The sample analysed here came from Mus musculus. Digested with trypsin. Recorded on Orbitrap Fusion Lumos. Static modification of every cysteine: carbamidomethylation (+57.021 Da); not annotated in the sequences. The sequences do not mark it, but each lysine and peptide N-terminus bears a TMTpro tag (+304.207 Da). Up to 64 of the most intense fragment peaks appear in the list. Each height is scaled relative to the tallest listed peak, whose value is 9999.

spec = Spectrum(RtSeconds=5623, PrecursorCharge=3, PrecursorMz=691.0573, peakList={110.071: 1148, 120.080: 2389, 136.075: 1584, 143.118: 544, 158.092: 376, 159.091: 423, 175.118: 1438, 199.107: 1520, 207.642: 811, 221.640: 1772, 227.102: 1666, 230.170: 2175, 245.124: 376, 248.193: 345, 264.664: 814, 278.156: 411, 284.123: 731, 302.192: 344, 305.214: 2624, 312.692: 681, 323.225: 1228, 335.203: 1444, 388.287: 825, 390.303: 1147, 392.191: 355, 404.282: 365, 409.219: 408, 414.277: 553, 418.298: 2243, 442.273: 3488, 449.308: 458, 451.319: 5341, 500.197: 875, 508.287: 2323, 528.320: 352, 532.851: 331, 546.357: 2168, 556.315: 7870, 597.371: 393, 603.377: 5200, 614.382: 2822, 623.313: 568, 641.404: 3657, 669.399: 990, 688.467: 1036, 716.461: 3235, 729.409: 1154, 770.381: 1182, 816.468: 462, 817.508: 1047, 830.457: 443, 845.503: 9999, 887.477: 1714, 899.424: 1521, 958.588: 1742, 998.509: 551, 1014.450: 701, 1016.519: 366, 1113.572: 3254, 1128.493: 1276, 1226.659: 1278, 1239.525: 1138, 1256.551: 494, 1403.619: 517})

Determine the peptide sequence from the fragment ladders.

Charge 3+ and m/z 691.0573 put the neutral mass of the precursor at 2070.150 Da.

The y-ion series, read from the C-terminus, with a start of 19.018 (water plus a proton):
y1 451.319: +432.301 = K(+304.21)
y2 614.382: +163.063 = Y
y3 729.409: +115.027 = D
y4 830.457: +101.048 = T
y5 887.477: +57.020 = G
y6 1016.519: +129.042 = E
y7 1113.572: +97.053 = P
y8 1226.659: +113.087 = L/I
Mass difference, last y ion to MH+: 844.50 = residues left unassigned

b ladder from the N-terminus, baseline proton = 1.007:
b1 418.298: +417.291 = L/I with the terminal +304.21
b2 546.357: +128.059 = Q
b3 603.377: +57.020 = G
b4 716.461: +113.084 = L/I
b5 845.503: +129.042 = E
b6 958.588: +113.085 = L/I

The sequence assigned to this spectrum is LQGIEIPEGTDYK, and its computed mass is 2070.149 Da. Caveat: nothing in these steps tells L from I.

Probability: 99%
Peak identities: imm. Y at 136.08, internal PE-CO at 199.11, internal PE at 227.10, internal PEG at 284.12, whole tag at 305.21, a1 at 390.30, b1 at 418.30, y1 at 451.32, internal PEGTD at 500.20, b2 at 546.36, b3 at 603.38, y2 at 614.38, a4 at 688.47, b4 at 716.46, y3 at 729.41, a5 at 817.51, y4 at 830.46, b5 at 845.50, y5 at 887.48, b6 at 958.59, y6-H2O at 998.51, y6 at 1016.52, y7 at 1113.57, y8 at 1226.66